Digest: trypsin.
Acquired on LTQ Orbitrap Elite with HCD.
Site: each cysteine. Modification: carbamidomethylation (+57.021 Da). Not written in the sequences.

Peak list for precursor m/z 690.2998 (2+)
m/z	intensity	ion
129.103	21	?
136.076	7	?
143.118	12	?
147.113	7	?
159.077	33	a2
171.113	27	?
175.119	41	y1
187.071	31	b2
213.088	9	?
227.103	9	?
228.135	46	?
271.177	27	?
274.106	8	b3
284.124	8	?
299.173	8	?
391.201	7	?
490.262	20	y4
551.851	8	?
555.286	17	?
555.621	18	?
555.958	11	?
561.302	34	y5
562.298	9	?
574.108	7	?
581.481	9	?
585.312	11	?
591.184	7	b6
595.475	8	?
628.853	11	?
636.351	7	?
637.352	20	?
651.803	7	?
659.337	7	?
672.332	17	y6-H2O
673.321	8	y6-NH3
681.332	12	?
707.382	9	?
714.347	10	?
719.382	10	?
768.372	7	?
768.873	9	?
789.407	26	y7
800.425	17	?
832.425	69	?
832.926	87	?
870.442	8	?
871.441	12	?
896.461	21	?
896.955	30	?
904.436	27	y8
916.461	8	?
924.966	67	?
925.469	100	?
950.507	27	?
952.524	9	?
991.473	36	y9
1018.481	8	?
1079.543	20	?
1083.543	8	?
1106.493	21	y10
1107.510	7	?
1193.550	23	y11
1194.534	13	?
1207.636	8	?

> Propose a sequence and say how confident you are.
{"DASDSDVEASLDR": 0.99}

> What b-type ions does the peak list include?
b2, b3 and b6.

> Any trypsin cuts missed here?
Missed cleavages: none.